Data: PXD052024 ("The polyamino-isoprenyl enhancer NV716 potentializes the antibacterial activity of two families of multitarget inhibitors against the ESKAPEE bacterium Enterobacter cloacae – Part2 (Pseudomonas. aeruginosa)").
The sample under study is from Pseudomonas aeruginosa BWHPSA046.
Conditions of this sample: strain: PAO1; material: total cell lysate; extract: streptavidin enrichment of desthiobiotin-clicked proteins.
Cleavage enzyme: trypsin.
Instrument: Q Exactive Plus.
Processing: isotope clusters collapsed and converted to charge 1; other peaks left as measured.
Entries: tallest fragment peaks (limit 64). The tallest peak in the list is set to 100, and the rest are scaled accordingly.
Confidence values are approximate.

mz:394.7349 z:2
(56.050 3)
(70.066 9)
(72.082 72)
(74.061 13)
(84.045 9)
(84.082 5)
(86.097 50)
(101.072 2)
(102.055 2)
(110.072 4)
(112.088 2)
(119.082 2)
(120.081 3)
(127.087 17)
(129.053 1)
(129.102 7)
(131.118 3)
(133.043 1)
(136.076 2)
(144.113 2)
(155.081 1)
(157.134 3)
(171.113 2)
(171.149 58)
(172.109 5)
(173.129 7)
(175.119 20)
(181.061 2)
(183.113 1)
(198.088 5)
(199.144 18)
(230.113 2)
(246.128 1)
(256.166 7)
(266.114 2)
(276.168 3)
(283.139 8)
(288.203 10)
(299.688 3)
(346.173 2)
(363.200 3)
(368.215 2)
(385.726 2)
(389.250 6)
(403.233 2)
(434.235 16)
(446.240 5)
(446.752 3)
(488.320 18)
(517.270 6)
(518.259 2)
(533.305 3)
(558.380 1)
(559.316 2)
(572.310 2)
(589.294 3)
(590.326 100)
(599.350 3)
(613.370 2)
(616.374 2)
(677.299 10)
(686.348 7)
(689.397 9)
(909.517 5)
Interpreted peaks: 72.082 is imm(V), 74.061 is imm(T), 112.088 is imm(R-NH3), 171.113 is int VA, 171.149 is a(2), 175.119 is y(1), 199.144 is b(2), 256.166 is b(3), 346.173 is y(3)-NH3, 363.200 is y(3), 385.726 is parent-H2O^2+, 434.235 is y(4), 533.305 is y(5), 572.310 is y(6)-H2O, 590.326 is y(6), 689.397 is y(7)
Peptide call: VVGVATSR, 99%
Mods: none
Elemental formula: C33H61N11O11
Theoretical neutral mass: 787.4552 Da
Error: +0.1 ppm
Matched intensity: 56%
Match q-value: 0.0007
Source protein: Glycine oxidase (thiO, P33642)
Residues: 183-190
Protein's organism: Pseudomonas aeruginosa
Precursor neutral mass: 787.455 Da
Order not fixed by the main ion series: T6-S7